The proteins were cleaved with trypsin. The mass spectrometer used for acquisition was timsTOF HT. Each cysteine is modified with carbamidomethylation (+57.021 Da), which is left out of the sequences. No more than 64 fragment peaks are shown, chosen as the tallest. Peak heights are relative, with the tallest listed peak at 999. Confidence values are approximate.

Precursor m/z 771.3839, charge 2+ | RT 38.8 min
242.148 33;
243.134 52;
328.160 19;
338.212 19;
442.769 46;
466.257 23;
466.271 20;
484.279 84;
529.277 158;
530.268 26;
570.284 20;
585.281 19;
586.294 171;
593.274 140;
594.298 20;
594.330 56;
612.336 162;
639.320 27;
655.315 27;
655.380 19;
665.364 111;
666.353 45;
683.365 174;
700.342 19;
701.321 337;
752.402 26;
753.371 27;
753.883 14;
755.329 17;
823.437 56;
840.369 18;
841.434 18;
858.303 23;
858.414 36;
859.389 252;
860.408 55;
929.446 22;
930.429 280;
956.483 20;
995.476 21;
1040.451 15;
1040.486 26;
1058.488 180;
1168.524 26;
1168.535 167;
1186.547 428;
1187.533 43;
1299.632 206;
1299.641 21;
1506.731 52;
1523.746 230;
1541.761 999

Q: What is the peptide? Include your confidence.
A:
#1 ELIQQASAN[Deamidated]GPEQR - near certain, 99%

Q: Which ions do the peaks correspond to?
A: 1541.761: p; 1186.547: y11; 701.321: y6; 930.429: y9; 859.389: y8; 1299.632: y12; 1058.488: y10; 683.365: b6; 586.294: y5; 1168.535: y11-H2O; 612.336: b5; 529.277: y4; 665.364: b6-H2O; 484.279: b4; 594.330: b5-H2O; 823.437: b8-H2O; 243.134: b2; 666.353: b6-NH3; 753.371: b7-NH3; 752.402: b7-H2O; 1040.486: y10-H2O; 995.476: b10-H2O; 466.271: b4-H2O; 338.212: b3-H2O; 655.380: a6; 328.160: int. QQA; 841.434: b8; 755.329: y7-NH3

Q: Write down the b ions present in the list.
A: b2, b4, b5, b6 and b8.

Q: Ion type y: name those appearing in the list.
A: y4, y5, y6, y8, y9, y10, y11 and y12.